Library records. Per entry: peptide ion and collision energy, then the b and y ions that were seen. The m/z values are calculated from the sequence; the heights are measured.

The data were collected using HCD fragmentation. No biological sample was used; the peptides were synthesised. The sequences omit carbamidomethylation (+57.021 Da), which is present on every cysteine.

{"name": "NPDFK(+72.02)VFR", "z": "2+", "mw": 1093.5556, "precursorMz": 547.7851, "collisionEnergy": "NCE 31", "peaks": {"980.520": [157, "y7"], "883.467": [500, "y6"], "773.383": [5, "b6"], "768.440": [999, "y5"], "674.314": [14, "b5"], "621.372": [386, "y4"], "490.764": [696, "y7^2"], "474.198": [41, "b4"], "442.237": [16, "y6^2"], "421.256": [768, "y3"], "387.195": [23, "b6^2"], "384.724": [17, "y5^2"], "327.130": [38, "b3"], "322.187": [527, "y2"], "212.103": [224, "b2"], "175.119": [409, "y1"]}}

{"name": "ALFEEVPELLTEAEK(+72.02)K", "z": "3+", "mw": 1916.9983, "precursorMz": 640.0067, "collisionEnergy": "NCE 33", "peaks": {"1229.662": [278, "y10"], "1132.610": [50, "y9"], "1028.530": [110, "b9"], "1003.567": [129, "y8"], "915.446": [146, "b8"], "890.483": [331, "y7"], "786.403": [36, "b7"], "777.399": [999, "y6"], "689.350": [330, "b6"], "676.351": [427, "y5"], "664.869": [15, "y11^2"], "615.335": [119, "y10^2"], "590.282": [184, "b5"], "547.309": [517, "y4"], "476.271": [119, "y3"], "461.239": [55, "b4"], "389.203": [30, "y6^2"], "347.229": [437, "y2"], "332.197": [61, "b3"], "185.128": [214, "b2"], "147.113": [74, "y1"]}}

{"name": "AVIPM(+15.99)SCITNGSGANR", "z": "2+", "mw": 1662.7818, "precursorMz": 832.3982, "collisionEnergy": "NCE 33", "peaks": {"1160.544": [14, "b11"], "561.274": [999, "y6"], "504.252": [76, "y5"], "417.220": [115, "y4"], "360.199": [38, "y3"], "289.162": [54, "y2"], "284.197": [71, "b3"], "175.119": [203, "y1"], "171.113": [485, "b2"]}}

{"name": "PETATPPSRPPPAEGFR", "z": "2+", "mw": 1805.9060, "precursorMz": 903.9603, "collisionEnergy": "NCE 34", "peaks": {"1428.712": [323, "b14"], "937.474": [325, "b9"], "870.447": [906, "y8"], "790.913": [582, "y15^2"], "654.346": [309, "y12^2"], "508.251": [114, "y4"], "500.235": [113, "b5"], "399.187": [207, "b4"], "379.209": [789, "y3"], "328.150": [194, "b3"], "227.103": [399, "b2"], "175.119": [999, "y1"]}}

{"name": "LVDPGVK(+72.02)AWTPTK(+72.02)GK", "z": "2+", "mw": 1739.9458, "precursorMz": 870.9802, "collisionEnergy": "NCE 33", "peaks": {"1528.801": [61, "y13"], "1413.774": [214, "y12"], "1316.721": [127, "y11"], "1259.699": [65, "y10"], "1160.631": [576, "y9"], "960.515": [558, "y8"], "889.478": [439, "y7"], "781.445": [103, "b7"], "707.390": [613, "y12^2"], "703.398": [496, "y6"], "602.351": [999, "y5"], "581.329": [102, "b6"], "505.298": [98, "y4"], "482.261": [114, "b5"], "404.250": [169, "y3"], "328.187": [128, "b3"], "213.160": [140, "b2"], "204.134": [195, "y2"], "147.113": [118, "y1"]}}

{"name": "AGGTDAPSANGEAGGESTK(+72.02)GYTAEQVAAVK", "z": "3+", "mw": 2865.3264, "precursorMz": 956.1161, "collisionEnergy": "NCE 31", "peaks": {"1530.630": [41, "b18"], "1524.790": [170, "y14"], "1429.583": [76, "b17"], "1369.641": [38, "y28^2"], "1342.551": [130, "b16"], "1336.711": [125, "y12"], "1213.508": [20, "b15"], "1197.575": [52, "y24^2"], "1156.487": [29, "b14"], "1136.595": [999, "y11"], "1126.483": [58, "b24^2"], "1079.573": [483, "y10"], "1028.428": [51, "b12"], "919.960": [12, "y18^2"], "916.510": [548, "y9"], "899.385": [55, "b11"], "815.462": [362, "y8"], "744.425": [189, "y7"], "728.321": [120, "b9"], "719.383": [30, "y13^2"], "668.859": [85, "y12^2"], "657.284": [59, "b8"], "615.382": [31, "y6"], "487.324": [61, "y5"], "473.199": [535, "b6"], "402.162": [148, "b5"], "388.255": [118, "y4"], "317.218": [383, "y3"], "287.135": [9, "b4"], "246.181": [135, "y2"], "244.166": [23, "y5^2"], "186.087": [24, "b3"], "159.113": [11, "y3^2"], "147.113": [390, "y1"]}}

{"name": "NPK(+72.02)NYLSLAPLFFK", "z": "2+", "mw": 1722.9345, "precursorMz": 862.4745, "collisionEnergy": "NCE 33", "peaks": {"1512.846": [48, "y12"], "1312.730": [324, "y11"], "1198.687": [224, "y10"], "1073.563": [45, "b9"], "1035.624": [298, "y9"], "1002.525": [26, "b8"], "922.540": [425, "y8"], "889.441": [37, "b7"], "835.508": [117, "y7"], "805.453": [62, "y13^2"], "802.409": [43, "b6"], "722.424": [300, "y6"], "689.325": [83, "b5"], "651.386": [999, "y5"], "554.334": [46, "y4"], "526.262": [117, "b4"], "441.250": [332, "y3"], "412.219": [610, "b3"], "294.181": [327, "y2"], "212.103": [79, "b2"], "147.113": [172, "y1"]}}

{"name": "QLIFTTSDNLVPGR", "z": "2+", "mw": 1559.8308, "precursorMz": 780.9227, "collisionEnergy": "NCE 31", "peaks": {"1432.779": [20, "y13"], "1319.695": [250, "y12"], "1206.611": [463, "y11"], "1059.543": [365, "y10"], "1020.500": [61, "b9"], "958.495": [336, "y9"], "857.448": [198, "y8"], "770.416": [92, "y7"], "655.389": [189, "y6"], "603.809": [12, "y11^2"], "541.346": [29, "y5"], "428.262": [235, "y4"], "355.234": [407, "b3"], "329.193": [999, "y3"], "242.150": [907, "b2"], "232.140": [46, "y2"], "175.119": [554, "y1"]}}

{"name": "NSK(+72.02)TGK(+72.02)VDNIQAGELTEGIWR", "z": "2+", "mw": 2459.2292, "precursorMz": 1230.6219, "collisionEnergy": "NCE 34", "peaks": {"1957.998": [156, "y17"], "1900.976": [89, "y16"], "1700.860": [537, "y15"], "1601.792": [872, "y14"], "1486.765": [523, "y13"], "1372.722": [394, "y12"], "1259.638": [999, "y11"], "1201.606": [109, "b10"], "1131.579": [848, "y10"], "1060.542": [925, "y9"], "1003.521": [147, "y8"], "874.478": [423, "y7"], "859.452": [91, "b7"], "801.400": [45, "y14^2"], "761.394": [621, "y6"], "760.384": [201, "b6"], "660.346": [245, "y5"], "560.267": [105, "b5"], "531.304": [737, "y4"], "503.246": [245, "b4"], "474.282": [81, "y3"], "402.198": [830, "b3"], "361.198": [481, "y2"], "202.082": [78, "b2"], "175.119": [396, "y1"]}}

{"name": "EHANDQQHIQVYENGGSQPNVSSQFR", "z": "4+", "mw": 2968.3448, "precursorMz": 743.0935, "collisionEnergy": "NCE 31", "peaks": {"1463.666": [9, "b12"], "1300.603": [21, "b11"], "1201.534": [87, "b10"], "1149.565": [15, "y10"], "1073.476": [127, "b9"], "1062.533": [16, "y9"], "1018.446": [25, "b18^2"], "960.392": [53, "b8"], "954.417": [17, "b17^2"], "934.474": [999, "y8"], "932.418": [77, "b25^3"], "910.901": [97, "b16^2"], "883.396": [36, "b24^3"], "882.390": [59, "b15^2"], "837.421": [241, "y7"], "796.858": [205, "b13^2"], "782.688": [7, "b21^3"], "732.337": [148, "b12^2"], "723.378": [283, "y6"], "679.300": [10, "b18^3"], "650.805": [210, "b11^2"], "636.614": [32, "b17^3"], "624.310": [499, "y5"], "601.271": [171, "b10^2"], "588.596": [97, "b15^3"], "567.216": [29, "b5"], "537.278": [179, "y4"], "537.242": [68, "b9^2"], "531.770": [17, "y9^2"], "480.700": [74, "b8^2"], "467.741": [559, "y8^2"], "450.246": [60, "y3"], "401.183": [41, "b10^3"], "338.146": [89, "b3"], "322.187": [15, "y2"], "267.109": [210, "b2"], "175.119": [305, "y1"]}}

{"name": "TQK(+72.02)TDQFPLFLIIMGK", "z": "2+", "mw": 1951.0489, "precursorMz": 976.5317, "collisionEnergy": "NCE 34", "peaks": {"1031.632": [563, "y9"], "561.343": [439, "y5"], "448.259": [619, "y4"], "430.230": [774, "b3"], "335.175": [999, "y3"], "230.114": [528, "b2"], "204.134": [880, "y2"], "147.113": [826, "y1"]}}

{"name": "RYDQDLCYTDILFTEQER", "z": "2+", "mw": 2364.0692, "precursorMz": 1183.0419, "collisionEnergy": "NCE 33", "peaks": {"1933.864": [63, "b15"], "1930.885": [202, "y15"], "1802.827": [65, "y14"], "1687.800": [538, "y13"], "1574.716": [137, "y12"], "1556.705": [200, "b12"], "1443.621": [131, "b11"], "1414.685": [86, "y11"], "1330.537": [686, "b10"], "1114.462": [63, "b8"], "1035.547": [816, "y8"], "951.399": [139, "b7"], "922.463": [207, "y7"], "809.379": [85, "y6"], "791.368": [131, "b6"], "678.284": [914, "b5"], "662.310": [112, "y5"], "563.257": [69, "b4"], "435.199": [999, "b3"], "432.220": [309, "y3"], "320.172": [49, "b2"], "304.162": [46, "y2"], "175.119": [552, "y1"]}}

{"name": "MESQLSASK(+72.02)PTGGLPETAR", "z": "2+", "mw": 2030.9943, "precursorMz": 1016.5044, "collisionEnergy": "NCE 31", "peaks": {"1556.828": [43, "y15"], "1443.744": [209, "y14"], "1356.712": [133, "y13"], "1289.604": [2, "b12"], "1285.675": [279, "y12"], "1232.583": [7, "b11"], "1198.643": [91, "y11"], "1131.535": [80, "b10"], "1034.482": [52, "b9"], "998.527": [999, "y10"], "929.449": [8, "b18^2"], "901.474": [33, "y9"], "893.930": [5, "b17^2"], "834.366": [27, "b8"], "800.426": [100, "y8"], "747.334": [84, "b7"], "743.405": [54, "y7"], "686.383": [24, "y6"], "676.297": [40, "b6"], "589.265": [106, "b5"], "573.299": [448, "y5"], "566.271": [2, "b10^2"], "476.246": [21, "y4"], "476.181": [123, "b4"], "348.122": [41, "b3"], "347.204": [45, "y3"], "261.090": [139, "b2"], "246.156": [51, "y2"], "175.119": [82, "y1"]}}

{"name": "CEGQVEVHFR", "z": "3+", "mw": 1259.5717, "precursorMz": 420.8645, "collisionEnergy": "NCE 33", "peaks": {"786.426": [649, "y6"], "687.357": [999, "y5"], "574.229": [52, "b5"], "558.315": [826, "y4"], "486.257": [36, "y8^2"], "475.161": [196, "b4"], "459.246": [985, "y3"], "393.716": [127, "y6^2"], "347.102": [109, "b3"], "344.182": [71, "y5^2"], "322.187": [692, "y2"], "290.081": [229, "b2"], "279.661": [167, "y4^2"], "230.127": [461, "y3^2"], "175.119": [510, "y1"]}}